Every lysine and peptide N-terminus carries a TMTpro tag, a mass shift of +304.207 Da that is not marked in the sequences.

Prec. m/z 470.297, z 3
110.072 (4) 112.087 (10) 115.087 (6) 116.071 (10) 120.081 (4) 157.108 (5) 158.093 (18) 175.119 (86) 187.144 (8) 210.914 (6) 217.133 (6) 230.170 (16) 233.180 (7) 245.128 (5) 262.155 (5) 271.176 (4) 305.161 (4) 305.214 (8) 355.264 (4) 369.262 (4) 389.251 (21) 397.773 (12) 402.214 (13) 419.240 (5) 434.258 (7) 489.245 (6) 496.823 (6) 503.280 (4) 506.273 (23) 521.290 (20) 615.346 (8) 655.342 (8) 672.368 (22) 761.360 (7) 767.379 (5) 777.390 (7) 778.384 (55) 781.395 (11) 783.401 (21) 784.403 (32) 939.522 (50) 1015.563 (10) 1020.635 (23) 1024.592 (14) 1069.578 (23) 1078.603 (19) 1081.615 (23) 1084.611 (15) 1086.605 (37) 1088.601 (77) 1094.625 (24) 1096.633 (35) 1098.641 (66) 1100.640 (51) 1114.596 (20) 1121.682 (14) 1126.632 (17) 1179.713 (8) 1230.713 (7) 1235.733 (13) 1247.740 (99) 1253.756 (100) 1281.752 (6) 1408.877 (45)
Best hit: KGPETLR (fairly confident, 95%)
Bonds covered: 5 of 6
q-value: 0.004
Precursor neutral mass: 1407.869 Da
Stretches of unproven order: P3-E4
What each peak is:
112.087: imm. R-NH3
157.108: y1-H2O
158.093: y1-NH3
175.119: y1
271.176: y2-NH3
305.214: cleaved tag
369.262: b1^2
389.251: y3
397.773: b2^2
615.346: y5
655.342: y6-NH3
672.368: y6
1020.635: b4
1121.682: b5
1408.877: precursor

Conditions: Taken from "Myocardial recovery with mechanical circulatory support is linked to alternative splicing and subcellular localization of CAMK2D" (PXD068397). The sample derives from Homo sapiens. Proteins were subjected to digestion with trypsin. The mass spectrometer was Q Exactive HF-X. Charge deconvolution was applied to those fragments whose charge was readable.